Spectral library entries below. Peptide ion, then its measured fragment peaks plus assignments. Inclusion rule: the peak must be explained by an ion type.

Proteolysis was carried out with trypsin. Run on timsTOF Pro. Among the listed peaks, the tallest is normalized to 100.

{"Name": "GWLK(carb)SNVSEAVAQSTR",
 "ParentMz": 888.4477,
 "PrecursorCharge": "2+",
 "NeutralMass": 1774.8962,
 "msms": [[244.104,6,"b2"],[357.186,40,"b3"],[363.199,9,"y3"],[491.250,20,"y4"],[511.260,6,"b4-NH3"],[514.251,6,"b9-NH3²⁺"],[528.288,19,"b4"],[562.288,67,"y5"],[598.286,8,"b5-NH3"],[661.353,15,"y6"],[701.852,8,"y13-NH3²⁺"],[712.333,7,"b6-NH3"],[732.391,54,"y7"],[758.383,14,"y14-NH3²⁺"],[766.896,11,"y14²⁺"],[828.431,37,"b7"],[861.441,39,"y8"],[879.938,31,"parent-NH3²⁺"],[915.453,8,"b8"],[948.464,100,"y9"],[1044.506,10,"b9"],[1047.534,20,"y10"],[1161.583,6,"y11"],[1162.580,7,"y11 iso1"],[1163.579,7,"y11 iso2"],[1248.608,41,"y12"]]}
P(correct): 90%